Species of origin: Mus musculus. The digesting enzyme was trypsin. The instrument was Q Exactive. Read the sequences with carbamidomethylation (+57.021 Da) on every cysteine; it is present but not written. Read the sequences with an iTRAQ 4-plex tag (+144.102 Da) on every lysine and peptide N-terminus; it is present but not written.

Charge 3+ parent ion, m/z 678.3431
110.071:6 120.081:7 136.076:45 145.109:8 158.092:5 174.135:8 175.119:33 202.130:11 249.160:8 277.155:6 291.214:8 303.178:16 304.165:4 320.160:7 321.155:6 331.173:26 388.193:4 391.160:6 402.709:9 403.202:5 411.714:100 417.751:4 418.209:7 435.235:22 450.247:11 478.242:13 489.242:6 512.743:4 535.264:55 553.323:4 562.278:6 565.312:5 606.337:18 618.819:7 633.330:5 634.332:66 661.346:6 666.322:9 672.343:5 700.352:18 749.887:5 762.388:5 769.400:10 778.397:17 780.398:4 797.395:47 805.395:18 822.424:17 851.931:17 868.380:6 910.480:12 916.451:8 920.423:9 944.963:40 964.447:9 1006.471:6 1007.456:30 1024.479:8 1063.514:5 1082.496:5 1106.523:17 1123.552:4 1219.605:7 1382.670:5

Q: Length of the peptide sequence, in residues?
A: 17 residues in total.

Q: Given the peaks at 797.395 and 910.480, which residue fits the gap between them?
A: The step is 113.085; leucine or isoleucine (L/I) has residue mass 113.084 and matches it.

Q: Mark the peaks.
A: {"y1": 175.119, "y3": 435.235, "y7": 822.424, "y7++": 411.714, "y9": 1024.479, "y9++": 512.743, "y10": 1123.552, "y10++": 562.278, "y11++": 618.819, "y12++": 700.352, "y13++": 749.887, "y14++": 778.397, "y15++": 851.931, "y16++": 916.451, "b1": 202.130, "b2": 331.173, "b3": 478.242, "b4": 535.264, "b5": 634.332, "b6": 797.395, "b7": 910.480, "y1-NH3": 158.092, "y2-NH3": 321.155, "y3-NH3": 418.209, "y5-NH3": 661.346, "y7-NH3": 805.395, "y7-H2O++": 402.709, "y7-NH3++": 403.202, "y8-NH3": 920.423, "y9-H2O": 1006.471, "y9-NH3": 1007.456, "y10-NH3": 1106.523, "y11-NH3": 1219.605, "y12-NH3": 1382.670, "a1": 174.135, "a2": 303.178, "a3": 450.247, "a5": 606.337, "a6": 769.400, "precursor-H2O+++": 672.343, "internal YL-CO": 249.160, "internal YL": 277.155, "internal FGV": 304.165, "internal GVY": 320.160, "internal GSSR": 388.193, "imm F": 120.081, "imm Y": 136.076, "whole tag": 145.109}

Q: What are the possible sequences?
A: GEFGVYLVSDGSSRPYR, 0.99